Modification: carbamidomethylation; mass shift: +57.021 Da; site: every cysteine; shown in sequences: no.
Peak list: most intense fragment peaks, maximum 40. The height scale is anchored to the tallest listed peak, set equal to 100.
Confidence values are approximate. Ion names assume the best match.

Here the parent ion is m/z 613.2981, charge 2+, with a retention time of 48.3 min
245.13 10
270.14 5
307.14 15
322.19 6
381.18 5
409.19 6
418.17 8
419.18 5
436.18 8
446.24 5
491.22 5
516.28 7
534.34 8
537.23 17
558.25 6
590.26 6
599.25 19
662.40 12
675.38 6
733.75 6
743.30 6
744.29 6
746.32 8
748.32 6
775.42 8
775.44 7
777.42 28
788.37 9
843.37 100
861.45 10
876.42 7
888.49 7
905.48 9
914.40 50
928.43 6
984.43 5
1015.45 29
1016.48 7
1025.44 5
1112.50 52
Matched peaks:
245.13	internal PF
418.17	y3-H2O
436.18	y3
537.23	internal PFYE
599.25	y4
746.32	y5
843.37	y6
914.40	y7
1015.45	y8
1112.50	y9
Match: IPTAPFYECK (confidence 99%)
Mods: only the fixed ones
Molecular formula: C57H84N12O16S
Calculated mass: 1224.5849 Da
Error: -2.6 ppm
Explained intensity: 57%
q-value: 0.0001
Protein: trypsin (habp2, A0A8D0D7H9)
Stretches of unproven order: E8-K10

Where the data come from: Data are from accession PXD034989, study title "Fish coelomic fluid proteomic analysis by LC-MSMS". enzyme=trypsin. The mass spectrometer used for acquisition was timsTOF Pro.